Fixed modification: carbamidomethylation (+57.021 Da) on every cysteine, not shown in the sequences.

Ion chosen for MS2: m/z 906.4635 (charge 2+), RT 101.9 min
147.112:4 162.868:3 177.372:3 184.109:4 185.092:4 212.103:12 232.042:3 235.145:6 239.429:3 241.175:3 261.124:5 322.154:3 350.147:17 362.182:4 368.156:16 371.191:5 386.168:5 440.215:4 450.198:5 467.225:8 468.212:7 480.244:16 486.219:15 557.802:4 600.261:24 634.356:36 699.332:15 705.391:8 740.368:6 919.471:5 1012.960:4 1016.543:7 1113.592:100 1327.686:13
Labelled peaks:
* 147.112 = y1+ +K
* 634.356 = y5+
* 705.391 = y6+ +A
* 919.471 = y8+ +DV
* 1016.543 = y9+ +P
* 1113.592 = y10+ +P
* 1327.686 = y12+ +DV
* 212.103 = b2+ +NP
* 386.168 = b4+ +SS
* 600.261 = b6+ +VD
* 699.332 = b7+ +V
* 368.156 = b4-H2O+
* 467.225 = b5-H2O+
* 468.212 = b5-NH3+
* 184.109 = a2+
* 185.092 = internal-PS
* 261.124 = internal-PY
* 371.191 = internal-PSSV
* 480.244 = internal-PPDVA
* 486.219 = internal-PSSVD
Proposed peptides:
- NPSSVDVPPDVAPYVQK (0.99)
Mods: none
Chemical formula: C81H126N20O27
Monoisotopic mass: 1810.9101 Da
Mass error: +1.3 ppm
Explained intensity: 82%
Source protein: Phospholipase D family protein (Bd1516, Q6MMV7)
Species: Bdellovibrio bacteriovorus
Neutral mass: 1810.912 Da
Order taken from the database: N1-P2, D10-V11, P13-Q16

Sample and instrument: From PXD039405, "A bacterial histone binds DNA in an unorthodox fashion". Conditions of this sample: organism: Bdellovibrio bacteriovorus; material: cells; extract: whole cell extract; method: Q Exactive, HCD, 120 min gradient. Digestion protease: trypsin. The peptide ions were fragmented by HCD.